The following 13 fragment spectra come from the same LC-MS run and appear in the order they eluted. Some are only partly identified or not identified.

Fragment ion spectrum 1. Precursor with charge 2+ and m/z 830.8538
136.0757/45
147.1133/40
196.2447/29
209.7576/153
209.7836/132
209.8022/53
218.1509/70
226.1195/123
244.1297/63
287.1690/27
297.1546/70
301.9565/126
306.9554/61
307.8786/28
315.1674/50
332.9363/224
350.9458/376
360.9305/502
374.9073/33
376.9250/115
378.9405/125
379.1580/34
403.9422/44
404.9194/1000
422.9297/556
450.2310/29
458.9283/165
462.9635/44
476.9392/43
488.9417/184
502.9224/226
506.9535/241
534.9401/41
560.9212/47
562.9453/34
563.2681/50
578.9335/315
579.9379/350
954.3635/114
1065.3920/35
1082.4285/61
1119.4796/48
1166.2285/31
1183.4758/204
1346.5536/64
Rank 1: VGSAYTQM(+15.99)EDTDEAK
Match confidence: near certain, 99%
Lower-ranked matches: none
Backbone bonds with an ion: 8 of 14
Observed mass: 1659.693 Da
Annotated peaks: 136.0757: immonium Y; 147.1133: y1; 218.1509: y2; 226.1195: b3-H2O; 244.1297: b3; 297.1546: b4-H2O; 315.1674: b4; 563.2681: y5; 954.3635: y8; 1065.3920: y9-NH3; 1082.4285: y9; 1119.4796: y10-CH4SO; 1183.4758: y10; 1346.5536: y11

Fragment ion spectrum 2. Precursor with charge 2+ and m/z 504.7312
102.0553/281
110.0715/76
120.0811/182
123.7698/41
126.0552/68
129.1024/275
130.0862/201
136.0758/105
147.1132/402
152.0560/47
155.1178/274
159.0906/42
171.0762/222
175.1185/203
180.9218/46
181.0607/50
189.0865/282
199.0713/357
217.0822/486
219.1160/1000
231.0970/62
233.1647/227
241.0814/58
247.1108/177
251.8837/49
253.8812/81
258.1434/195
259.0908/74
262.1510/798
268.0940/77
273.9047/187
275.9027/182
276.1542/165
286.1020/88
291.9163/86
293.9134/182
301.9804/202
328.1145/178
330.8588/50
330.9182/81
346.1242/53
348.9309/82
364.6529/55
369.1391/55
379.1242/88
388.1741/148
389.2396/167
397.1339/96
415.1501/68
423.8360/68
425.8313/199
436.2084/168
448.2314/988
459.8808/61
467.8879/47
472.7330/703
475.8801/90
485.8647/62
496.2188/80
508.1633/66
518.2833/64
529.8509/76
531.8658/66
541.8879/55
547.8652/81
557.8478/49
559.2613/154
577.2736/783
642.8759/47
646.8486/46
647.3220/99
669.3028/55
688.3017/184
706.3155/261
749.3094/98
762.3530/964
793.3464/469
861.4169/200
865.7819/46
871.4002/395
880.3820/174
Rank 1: M(+15.99)VDEELEK
Match confidence: near certain, 99%
Lower-ranked matches: none
Backbone bonds with an ion: 7 of 7
Observed mass: 1007.448 Da
Annotated peaks: 102.0553: immonium E; 129.1024: y1-H2O; 130.0862: y1-NH3; 147.1132: y1; 219.1160: a2; 247.1108: b2; 258.1434: y2-H2O; 276.1542: y2; 389.2396: y3; 472.7330: p-CH4SO²⁺; 496.2188: p-NH3²⁺; 518.2833: y4; 647.3220: y5; 762.3530: y6; 861.4169: y7
Looks chimeric with: ESSEEWSR, charge 2, m/z 505.21; its peaks: 175.1185: y1; 217.0822: b2; 262.1510: y2; 448.2314: y3; 577.2736: y4; 706.3155: y5; 793.3464: y6; 880.3820: y7

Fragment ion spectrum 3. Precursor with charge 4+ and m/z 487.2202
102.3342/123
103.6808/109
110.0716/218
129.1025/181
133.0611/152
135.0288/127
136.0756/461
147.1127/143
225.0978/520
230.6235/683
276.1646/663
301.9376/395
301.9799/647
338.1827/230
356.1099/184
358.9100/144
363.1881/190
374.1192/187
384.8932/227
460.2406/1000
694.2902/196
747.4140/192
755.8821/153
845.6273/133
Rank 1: STLM(+15.99)HHYEEEGGVPSEK
Match confidence: very likely, 90%
Lower-ranked matches: none
Backbone bonds with an ion: 4 of 16
Observed mass: 1944.852 Da
Annotated peaks: 110.0716: immonium H; 129.1025: y1-H2O; 136.0756: immonium Y; 147.1127: y1; 230.6235: y4²⁺; 363.1881: y3; 460.2406: y4; 694.2902: b12²⁺

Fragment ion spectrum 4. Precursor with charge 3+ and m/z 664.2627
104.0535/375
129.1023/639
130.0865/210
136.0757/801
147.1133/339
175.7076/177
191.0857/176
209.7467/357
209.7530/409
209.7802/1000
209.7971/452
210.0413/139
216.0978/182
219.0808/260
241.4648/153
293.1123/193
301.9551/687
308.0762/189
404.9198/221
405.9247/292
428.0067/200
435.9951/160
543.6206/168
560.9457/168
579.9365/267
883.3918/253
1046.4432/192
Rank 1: MSQC(+57.02)M(+15.99)YQYGDGHGSPEK
Match confidence: very likely, 85%
Lower-ranked matches: none
Backbone bonds with an ion: 4 of 16
Observed mass: 1989.766 Da
Annotated peaks: 104.0535: immonium M; 129.1023: y1-H2O; 130.0865: y1-NH3; 136.0757: immonium Y; 147.1133: y1; 191.0857: a2; 219.0808: b2; 883.3918: y9; 1046.4432: y10

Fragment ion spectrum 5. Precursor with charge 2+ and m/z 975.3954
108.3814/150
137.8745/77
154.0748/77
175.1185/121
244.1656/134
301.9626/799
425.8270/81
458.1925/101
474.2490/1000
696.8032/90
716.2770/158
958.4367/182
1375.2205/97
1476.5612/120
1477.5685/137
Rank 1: (-17.03)-QGEMEEDTDTKNDPMAR
Match confidence: toss-up, 60%
Lower-ranked matches: none
Observed mass: 1948.776 Da
Annotated peaks: 175.1185: y1; 474.2490: y4; 696.8032: y12²⁺; 1476.5612: b13; 1477.5685: b13 M+1

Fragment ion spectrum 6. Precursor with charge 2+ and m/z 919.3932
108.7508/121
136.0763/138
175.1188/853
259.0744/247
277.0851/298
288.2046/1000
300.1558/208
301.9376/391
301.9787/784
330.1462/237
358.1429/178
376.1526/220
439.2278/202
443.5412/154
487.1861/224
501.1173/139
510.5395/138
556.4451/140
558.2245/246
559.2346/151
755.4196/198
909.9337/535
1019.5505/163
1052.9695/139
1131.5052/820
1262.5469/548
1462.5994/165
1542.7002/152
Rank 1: EM(+15.99)VEAMGGAESQYYTR
Match confidence: very likely, 90%
Lower-ranked matches: none
Backbone bonds with an ion: 6 of 15
Observed mass: 1836.772 Da
Annotated peaks: 136.0763: immonium Y; 175.1188: y1; 259.0744: b2-H2O; 277.0851: b2; 300.1558: internal VEA; 358.1429: b3-H2O; 376.1526: b3; 439.2278: y3; 487.1861: b4-H2O; 558.2245: b5-H2O; 1131.5052: y10; 1262.5469: y11

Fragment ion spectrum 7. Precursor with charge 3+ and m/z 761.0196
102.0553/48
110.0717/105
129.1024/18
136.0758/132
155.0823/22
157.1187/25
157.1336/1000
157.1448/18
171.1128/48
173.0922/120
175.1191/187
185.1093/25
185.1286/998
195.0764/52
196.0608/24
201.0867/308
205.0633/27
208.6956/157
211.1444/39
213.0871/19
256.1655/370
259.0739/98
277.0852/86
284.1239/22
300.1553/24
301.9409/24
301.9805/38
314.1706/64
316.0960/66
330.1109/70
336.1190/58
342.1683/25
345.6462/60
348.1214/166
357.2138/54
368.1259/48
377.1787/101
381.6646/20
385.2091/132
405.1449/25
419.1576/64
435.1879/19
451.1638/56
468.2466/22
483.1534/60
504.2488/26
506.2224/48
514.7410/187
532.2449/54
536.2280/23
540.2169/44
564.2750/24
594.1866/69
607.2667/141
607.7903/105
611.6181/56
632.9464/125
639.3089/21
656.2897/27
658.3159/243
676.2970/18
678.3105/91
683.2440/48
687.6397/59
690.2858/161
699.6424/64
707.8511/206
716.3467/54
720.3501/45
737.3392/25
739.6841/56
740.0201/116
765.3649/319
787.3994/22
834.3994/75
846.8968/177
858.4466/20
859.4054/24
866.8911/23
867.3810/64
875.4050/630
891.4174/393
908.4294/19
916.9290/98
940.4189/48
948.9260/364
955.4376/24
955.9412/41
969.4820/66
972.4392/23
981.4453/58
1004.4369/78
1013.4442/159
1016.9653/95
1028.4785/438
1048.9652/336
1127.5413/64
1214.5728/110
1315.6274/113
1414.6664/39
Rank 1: ALAEM(+15.99)GYDVTSVHGNLTESDR
Match confidence: near certain, 99%
Lower-ranked matches: none
Backbone bonds with an ion: 19 of 20
Observed mass: 2280.037 Da
Annotated peaks: 102.0553: immonium E; 110.0717: immonium H; 136.0758: immonium Y; 157.1336: a2; 173.0922: internal AE-CO; 175.1191: y1; 185.1286: b2; 201.0867: internal AE; 205.0633: internal M(+15.99)G; 256.1655: b3; 259.0739: internal EM(+15.99)-H2O; 277.0852: internal EM(+15.99); 314.1706: internal LAE; 330.1109: internal AEM(+15.99)-H2O; 336.1190: internal GYD; 348.1214: internal AEM(+15.99); 357.2138: a4; 368.1259: internal M(+15.99)GY; 377.1787: y3; 385.2091: b4; 405.1449: internal AEM(+15.99)G; 435.1879: internal GYDV; 468.2466: b5-CH4SO; 483.1534: internal M(+15.99)GYD; 504.2488: a5; 506.2224: y4; 514.7410: y9²⁺; 532.2449: b5; 564.2750: y10²⁺; 607.2667: y5; 607.7903: y11²⁺; 658.3159: y12²⁺; 699.6424: y19³⁺; 707.8511: y13²⁺; 720.3501: y6; 737.3392: y20³⁺; 739.6841: p-CH4SO³⁺; 740.0201: p-CH4SO³⁺ M+1; 765.3649: y14²⁺; 834.3994: y7; 846.8968: y15²⁺; 866.8911: y16-NH3²⁺; 875.4050: y16²⁺; 891.4174: y8; 916.9290: y17-CH4SO²⁺; 940.4189: y17-NH3²⁺; 948.9260: y17²⁺; 981.4453: y18-CH4SO²⁺; 1004.4369: y18-H2O²⁺; 1013.4442: y18²⁺; 1016.9653: y19-CH4SO²⁺; 1028.4785: y9; 1048.9652: y19²⁺; 1127.5413: y10; 1214.5728: y11; 1315.6274: y12

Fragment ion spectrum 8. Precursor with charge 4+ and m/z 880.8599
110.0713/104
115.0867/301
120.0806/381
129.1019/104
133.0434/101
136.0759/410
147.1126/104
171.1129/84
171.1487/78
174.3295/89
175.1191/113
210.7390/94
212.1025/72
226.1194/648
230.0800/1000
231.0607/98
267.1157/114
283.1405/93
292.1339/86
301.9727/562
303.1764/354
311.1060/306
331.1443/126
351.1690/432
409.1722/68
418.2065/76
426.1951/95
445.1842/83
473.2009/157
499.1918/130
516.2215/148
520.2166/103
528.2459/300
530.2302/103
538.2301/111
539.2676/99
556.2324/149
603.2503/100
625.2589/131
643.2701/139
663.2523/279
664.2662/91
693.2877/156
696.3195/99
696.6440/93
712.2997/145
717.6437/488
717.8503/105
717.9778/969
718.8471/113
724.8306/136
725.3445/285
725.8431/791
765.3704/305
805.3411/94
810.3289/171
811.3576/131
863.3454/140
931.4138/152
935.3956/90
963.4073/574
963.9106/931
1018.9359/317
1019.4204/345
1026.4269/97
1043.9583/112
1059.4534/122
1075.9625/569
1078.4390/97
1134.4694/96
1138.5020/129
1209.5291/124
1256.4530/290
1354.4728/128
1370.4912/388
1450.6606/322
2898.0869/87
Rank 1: IGC(+57.02)NAM(+15.99)FTDDDNPQGSC(+57.02)QFHASGPFFHDGM(+15.99)K
Match confidence: near certain, 99%
Lower-ranked matches: none
Backbone bonds with an ion: 15 of 30
Source protein: Cysteine and histidine-rich domain-containing protein RAR1 (RAR1, Q9SE33)
Observed mass: 3519.410 Da
Annotated peaks: 110.0713: immonium H; 120.0806: immonium F; 129.1019: y1-H2O; 133.0434: immonium C(cam); 147.1126: y1; 171.1129: b2; 283.1405: internal PQG; 331.1443: b3; 351.1690: y3; 445.1842: b4; 499.1918: b5-NH3; 516.2215: b5; 603.2503: y5; 663.2523: b6; 717.6437: y19³⁺; 717.9778: y19³⁺ M+1; 810.3289: b7; 811.3576: y14²⁺; 963.4073: y17²⁺; 963.9106: y17²⁺ M+1; 1018.9359: y18-NH3²⁺; 1043.9583: y19-CH4SO²⁺; 1075.9625: y19²⁺; 1138.5020: y10; 1209.5291: y11; 1256.4530: b11; 1370.4912: b12

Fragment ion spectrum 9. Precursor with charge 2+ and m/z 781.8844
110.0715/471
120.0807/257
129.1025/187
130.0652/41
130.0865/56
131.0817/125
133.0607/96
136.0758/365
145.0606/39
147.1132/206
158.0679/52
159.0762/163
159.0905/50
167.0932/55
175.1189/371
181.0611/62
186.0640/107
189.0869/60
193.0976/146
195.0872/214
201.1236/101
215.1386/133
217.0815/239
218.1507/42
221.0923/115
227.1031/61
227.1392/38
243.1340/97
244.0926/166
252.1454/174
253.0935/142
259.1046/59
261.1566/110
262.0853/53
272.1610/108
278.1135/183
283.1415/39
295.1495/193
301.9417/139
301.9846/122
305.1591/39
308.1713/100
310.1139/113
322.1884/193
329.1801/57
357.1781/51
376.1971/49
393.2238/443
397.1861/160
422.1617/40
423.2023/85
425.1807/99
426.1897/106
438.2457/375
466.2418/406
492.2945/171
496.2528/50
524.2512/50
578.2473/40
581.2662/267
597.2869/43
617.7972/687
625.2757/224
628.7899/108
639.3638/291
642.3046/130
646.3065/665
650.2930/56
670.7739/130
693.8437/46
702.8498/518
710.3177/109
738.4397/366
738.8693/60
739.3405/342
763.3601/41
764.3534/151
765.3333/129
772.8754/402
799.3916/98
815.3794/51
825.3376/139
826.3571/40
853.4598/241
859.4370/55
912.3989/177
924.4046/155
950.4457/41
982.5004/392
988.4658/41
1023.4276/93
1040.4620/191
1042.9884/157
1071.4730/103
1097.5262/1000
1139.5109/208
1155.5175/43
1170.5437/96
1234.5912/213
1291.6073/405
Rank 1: SALGHDEDVFVAFR
Match confidence: near certain, 99%
Lower-ranked matches: none
Backbone bonds with an ion: 12 of 13
Observed mass: 1561.754 Da
Annotated peaks: 110.0715: immonium H; 120.0807: immonium F; 131.0817: a2; 159.0762: b2; 167.0932: internal GH-CO; 175.1189: y1; 195.0872: internal GH; 253.0935: internal HD; 272.1610: b3; 305.1591: y2-NH3; 308.1713: internal LGH; 310.1139: internal GHD; 322.1884: y2; 329.1801: b4; 376.1971: y3-NH3; 393.2238: y3; 423.2023: internal LGHD; 438.2457: a5; 466.2418: b5; 492.2945: y4; 581.2662: b6; 617.7972: y10²⁺; 639.3638: y5; 646.3065: y11²⁺; 693.8437: y12-H2O²⁺; 702.8498: y12²⁺; 710.3177: b7; 738.4397: y6; 772.8754: p-H2O²⁺; 825.3376: b8; 853.4598: y7; 924.4046: b9; 982.5004: y8; 1071.4730: b10; 1097.5262: y9; 1170.5437: b11; 1234.5912: y10; 1291.6073: y11

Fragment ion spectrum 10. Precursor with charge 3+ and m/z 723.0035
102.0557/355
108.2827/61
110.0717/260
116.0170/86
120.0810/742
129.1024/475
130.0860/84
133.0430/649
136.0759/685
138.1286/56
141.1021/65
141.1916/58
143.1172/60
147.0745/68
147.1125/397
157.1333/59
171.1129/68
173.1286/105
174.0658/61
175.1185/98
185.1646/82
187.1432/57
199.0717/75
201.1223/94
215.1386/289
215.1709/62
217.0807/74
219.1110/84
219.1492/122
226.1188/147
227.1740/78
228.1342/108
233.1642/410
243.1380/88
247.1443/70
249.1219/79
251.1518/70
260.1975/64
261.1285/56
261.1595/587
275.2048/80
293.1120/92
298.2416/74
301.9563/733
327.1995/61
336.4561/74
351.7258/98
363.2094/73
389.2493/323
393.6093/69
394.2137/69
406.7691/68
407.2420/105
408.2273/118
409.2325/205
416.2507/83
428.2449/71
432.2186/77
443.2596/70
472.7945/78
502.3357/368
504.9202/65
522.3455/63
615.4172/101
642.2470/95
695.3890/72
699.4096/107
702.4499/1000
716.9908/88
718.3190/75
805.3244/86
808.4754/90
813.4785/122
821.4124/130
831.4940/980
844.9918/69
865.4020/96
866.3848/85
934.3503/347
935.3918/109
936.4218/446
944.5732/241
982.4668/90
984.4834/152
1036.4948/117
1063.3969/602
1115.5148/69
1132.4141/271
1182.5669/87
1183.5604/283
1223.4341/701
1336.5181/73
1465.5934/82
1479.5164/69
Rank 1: (-17.03)-QYTEHYEEC(+57.02)IESILNKK
Match confidence: near certain, 99%
Lower-ranked matches: none
Backbone bonds with an ion: 12 of 16
Source protein: Bifunctional TH2 protein, mitochondrial (TH2, F4KFT7)
Observed mass: 2165.989 Da
Annotated peaks: 102.0557: immonium E; 110.0717: immonium H; 129.1024: y1-H2O; 130.0860: y1-NH3; 133.0430: immonium C(cam); 136.0759: immonium Y; 147.1125: y1; 173.1286: internal SI-CO; 199.0717: internal ES-H2O; 201.1223: internal SI; 217.0807: internal ES; 227.1740: internal IL; 228.1342: internal LN; 275.2048: y2; 293.1120: internal YE; 351.7258: y6²⁺; 389.2493: y3; 407.2420: y7-H2O²⁺; 416.2507: y7²⁺; 472.7945: y8²⁺; 502.3357: y4; 615.4172: y5; 642.2470: b5; 702.4499: y6; 716.9908: p-H2O³⁺; 805.3244: b6; 813.4785: y7-H2O; 831.4940: y7; 934.3503: b7; 944.5732: y8; 1063.3969: b8; 1223.4341: b9; 1336.5181: b10

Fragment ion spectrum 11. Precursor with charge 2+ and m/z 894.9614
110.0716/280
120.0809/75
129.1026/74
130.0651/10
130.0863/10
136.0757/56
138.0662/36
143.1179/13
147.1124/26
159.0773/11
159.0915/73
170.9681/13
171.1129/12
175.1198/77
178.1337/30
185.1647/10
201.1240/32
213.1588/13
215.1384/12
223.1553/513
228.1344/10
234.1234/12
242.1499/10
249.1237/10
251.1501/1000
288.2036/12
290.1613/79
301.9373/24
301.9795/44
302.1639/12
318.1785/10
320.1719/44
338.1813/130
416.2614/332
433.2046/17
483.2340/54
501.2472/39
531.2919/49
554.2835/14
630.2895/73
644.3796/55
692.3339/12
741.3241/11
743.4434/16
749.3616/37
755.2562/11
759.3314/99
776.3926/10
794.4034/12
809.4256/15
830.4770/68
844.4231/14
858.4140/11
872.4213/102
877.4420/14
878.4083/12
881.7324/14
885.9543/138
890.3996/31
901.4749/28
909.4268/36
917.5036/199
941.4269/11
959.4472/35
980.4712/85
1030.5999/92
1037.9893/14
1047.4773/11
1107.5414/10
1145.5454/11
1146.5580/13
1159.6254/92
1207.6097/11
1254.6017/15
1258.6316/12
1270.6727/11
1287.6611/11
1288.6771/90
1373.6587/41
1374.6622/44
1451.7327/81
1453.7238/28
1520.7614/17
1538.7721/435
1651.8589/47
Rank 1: HLSYEEISSVIDGALR
Match confidence: near certain, 99%
Lower-ranked matches: none
Backbone bonds with an ion: 14 of 15
Observed mass: 1787.908 Da
Annotated peaks: 110.0716: immonium H; 136.0757: immonium Y; 175.1198: y1; 185.1647: internal VI-CO; 201.1240: internal LS; 213.1588: internal VI; 223.1553: a2; 242.1499: internal GAL; 251.1501: b2; 288.2036: y2; 320.1719: b3-H2O; 338.1813: b3; 416.2614: y4; 483.2340: b4-H2O; 501.2472: b4; 531.2919: y5; 630.2895: b5; 644.3796: y6; 741.3241: b6-H2O; 743.4434: y7; 759.3314: b6; 830.4770: y8; 844.4231: a7; 872.4213: b7; 885.9543: p-H2O²⁺; 917.5036: y9; 941.4269: b8-H2O; 959.4472: b8; 1030.5999: y10; 1145.5454: b10; 1146.5580: b10 M+1; 1159.6254: y11; 1258.6316: b11; 1270.6727: y12-H2O; 1288.6771: y12; 1373.6587: b12; 1374.6622: b12 M+1; 1451.7327: y13; 1520.7614: y14-H2O; 1538.7721: y14; 1651.8589: y15

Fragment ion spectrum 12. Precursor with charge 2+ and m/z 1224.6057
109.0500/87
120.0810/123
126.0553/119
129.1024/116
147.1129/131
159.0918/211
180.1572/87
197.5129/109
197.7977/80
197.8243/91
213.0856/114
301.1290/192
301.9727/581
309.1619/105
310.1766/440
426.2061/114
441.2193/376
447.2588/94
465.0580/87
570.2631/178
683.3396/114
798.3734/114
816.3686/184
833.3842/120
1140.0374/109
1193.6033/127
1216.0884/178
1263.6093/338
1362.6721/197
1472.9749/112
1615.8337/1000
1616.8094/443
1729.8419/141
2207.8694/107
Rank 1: GIWNFTNPGVVSHNEILEMYK
Match confidence: very likely, 90%
Lower-ranked matches: none
Backbone bonds with an ion: 9 of 20
Observed mass: 2447.197 Da
Annotated peaks: 120.0810: immonium F; 129.1024: y1-H2O; 147.1129: y1; 159.0918: immonium W; 301.1290: internal WN; 310.1766: y2; 441.2193: y3; 570.2631: y4; 683.3396: y5; 816.3686: b7-NH3; 833.3842: b7; 1216.0884: p-NH3²⁺; 1263.6093: y10; 1362.6721: y11; 1615.8337: y14; 1729.8419: y15

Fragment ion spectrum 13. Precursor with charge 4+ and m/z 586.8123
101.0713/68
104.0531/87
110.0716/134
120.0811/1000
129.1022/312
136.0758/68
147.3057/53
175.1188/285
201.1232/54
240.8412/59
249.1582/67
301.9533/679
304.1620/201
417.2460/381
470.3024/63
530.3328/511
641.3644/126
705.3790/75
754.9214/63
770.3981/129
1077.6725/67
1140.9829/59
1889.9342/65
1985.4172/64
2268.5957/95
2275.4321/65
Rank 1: KLLDVTETIHEEMFQLIER
Match confidence: very likely, 90%
Lower-ranked matches: none
Backbone bonds with an ion: 6 of 18
Source protein: Transmembrane emp24 domain-containing protein p24delta11 (At3g29070, Q9LJV9)
Observed mass: 2343.220 Da
Annotated peaks: 101.0713: immonium Q; 104.0531: immonium M; 110.0716: immonium H; 120.0811: immonium F; 175.1188: y1; 201.1232: internal VT; 304.1620: y2; 417.2460: y3; 470.3024: b4; 530.3328: y4; 641.3644: y5-NH3; 770.3981: b13²⁺

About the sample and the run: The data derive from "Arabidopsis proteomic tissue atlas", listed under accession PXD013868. Organism of origin: Arabidopsis thaliana. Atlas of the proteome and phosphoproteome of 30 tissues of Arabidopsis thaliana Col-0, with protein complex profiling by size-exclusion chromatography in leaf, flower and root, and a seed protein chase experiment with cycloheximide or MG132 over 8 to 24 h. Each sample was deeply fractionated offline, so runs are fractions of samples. Recorded for this sample: strain: Columbia-0; genotype: wild type. The peptides result from digestion with trypsin. Measured on Q Exactive HF (HCD).